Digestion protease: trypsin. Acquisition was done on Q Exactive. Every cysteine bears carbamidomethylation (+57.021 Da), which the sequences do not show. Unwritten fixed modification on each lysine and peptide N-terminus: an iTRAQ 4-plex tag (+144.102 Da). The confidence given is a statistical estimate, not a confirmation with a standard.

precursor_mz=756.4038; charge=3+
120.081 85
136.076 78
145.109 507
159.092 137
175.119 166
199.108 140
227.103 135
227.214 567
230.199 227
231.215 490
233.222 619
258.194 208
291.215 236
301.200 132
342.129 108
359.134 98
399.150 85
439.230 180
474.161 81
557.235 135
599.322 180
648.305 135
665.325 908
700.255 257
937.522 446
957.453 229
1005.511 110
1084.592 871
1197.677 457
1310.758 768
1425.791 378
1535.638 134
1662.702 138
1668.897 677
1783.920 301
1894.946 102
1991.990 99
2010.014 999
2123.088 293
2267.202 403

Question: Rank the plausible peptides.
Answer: LPEN[+0.9840]GWDLLFKPEYTR [98%]

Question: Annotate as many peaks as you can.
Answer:
| m/z | ion |
|---|---|
| 2010.01 | y15 |
| 665.33 | y5 |
| 1084.59 | y7 |
| 1310.76 | y9 |
| 1668.90 | y12 |
| 145.11 | tag ion |
| 1197.68 | y8 |
| 937.52 | y6 |
| 2267.20 | prec |
| 1425.79 | y10 |
| 1783.92 | y13 |
| 700.26 | int. PEN[+0.9840]GWD |
| 957.45 | b7 |
| 230.20 | a1 |
| 258.19 | b1 |
| 439.23 | y3 |
| 599.32 | b4 |
| 175.12 | y1 |
| 199.11 | int. PE-CO |
| 159.09 | imm. W |
| 227.10 | int. PE |
| 648.31 | y5-NH3 |
| 1005.51 | y15^2+ |
| 342.13 | int. PEN[+0.9840] |
| 1894.95 | y14-H2O |
| 1991.99 | y15-H2O |
| 359.13 | int. N[+0.9840]GW |
| 120.08 | imm. F |
| 399.15 | int. PEN[+0.9840]G |
| 474.16 | int. N[+0.9840]GWD |
| 136.08 | imm. Y |

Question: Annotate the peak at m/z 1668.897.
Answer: Ion y12 is the peak at m/z 1668.897: the last 12 residues (GWDLLFKPEYTR), charge 1+.

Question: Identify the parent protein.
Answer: Putrescine-binding periplasmic protein (ESCNG_210005, A0AB74EQN8), residues 185 to 200; the same sequence is also encoded elsewhere (other genes: 3).

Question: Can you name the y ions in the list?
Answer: y1, y3, y5, y6, y7, y8, y9, y10, y12, y13 and y15.